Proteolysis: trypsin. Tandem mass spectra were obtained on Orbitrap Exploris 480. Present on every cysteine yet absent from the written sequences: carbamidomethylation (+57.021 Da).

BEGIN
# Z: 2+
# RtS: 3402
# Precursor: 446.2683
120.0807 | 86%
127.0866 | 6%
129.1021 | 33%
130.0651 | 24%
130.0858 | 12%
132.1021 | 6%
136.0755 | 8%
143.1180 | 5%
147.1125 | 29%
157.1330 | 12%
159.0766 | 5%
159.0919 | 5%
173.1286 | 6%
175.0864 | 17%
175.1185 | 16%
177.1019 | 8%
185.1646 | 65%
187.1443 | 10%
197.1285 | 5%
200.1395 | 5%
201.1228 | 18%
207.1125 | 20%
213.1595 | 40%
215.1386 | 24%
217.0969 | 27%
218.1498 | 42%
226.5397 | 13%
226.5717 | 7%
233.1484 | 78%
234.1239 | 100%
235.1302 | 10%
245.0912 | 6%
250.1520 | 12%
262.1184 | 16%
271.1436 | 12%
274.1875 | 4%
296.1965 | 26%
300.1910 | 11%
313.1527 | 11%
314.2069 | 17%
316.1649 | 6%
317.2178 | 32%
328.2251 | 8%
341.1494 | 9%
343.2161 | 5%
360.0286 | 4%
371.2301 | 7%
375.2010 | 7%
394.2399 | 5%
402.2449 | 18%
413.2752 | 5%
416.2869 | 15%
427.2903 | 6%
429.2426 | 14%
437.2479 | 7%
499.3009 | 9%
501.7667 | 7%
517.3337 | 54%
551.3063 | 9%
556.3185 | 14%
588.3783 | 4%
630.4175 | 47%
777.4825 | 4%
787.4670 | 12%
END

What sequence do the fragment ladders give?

At charge 2+, a precursor m/z of 446.2683 gives a neutral mass of 890.522 Da.

The y ions, taken from the C-terminus, build up from water plus a proton (19.018):
y1 147.1125: +128.0947 = K
y2 218.1498: +71.0373 = A
y3 317.2178: +99.0680 = V
y4 416.2869: +99.0691 = V
y5 517.3337: +101.0468 = T
y6 630.4175: +113.0838 = L/I
y7 777.4825: +147.0650 = F
Last y -> MH+ (whole peptide): 114.05 = N

b-ion ladder, read starting at the N-terminus, from a single proton (1.007):
b2 262.1184: +261.1111 = tentatively F + N, order unknown
b3 375.2010: +113.0826 = L/I

The matched peptide reads NFLTVVAK and has a calculated mass of 890.523 Da. Note that the steps do not separate L from I.

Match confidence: confident
Assigned peaks:
m/z 120.0807: immonium F
m/z 129.1021: y1-H2O
m/z 130.0858: y1-NH3
m/z 147.1125: y1
m/z 187.1443: LT-CO internal
m/z 197.1285: LT-H2O internal
m/z 200.1395: y2-H2O
m/z 201.1228: y2-NH3
m/z 215.1386: LT internal
m/z 218.1498: y2
m/z 234.1239: a2
m/z 245.0912: b2-NH3
m/z 262.1184: b2
m/z 296.1965: LTV-H2O internal
m/z 300.1910: y3-NH3
m/z 314.2069: LTV internal
m/z 317.2178: y3
m/z 371.2301: TVVA internal
m/z 375.2010: b3
m/z 413.2752: LTVV internal
m/z 416.2869: y4
m/z 517.3337: y5
m/z 630.4175: y6
m/z 777.4825: y7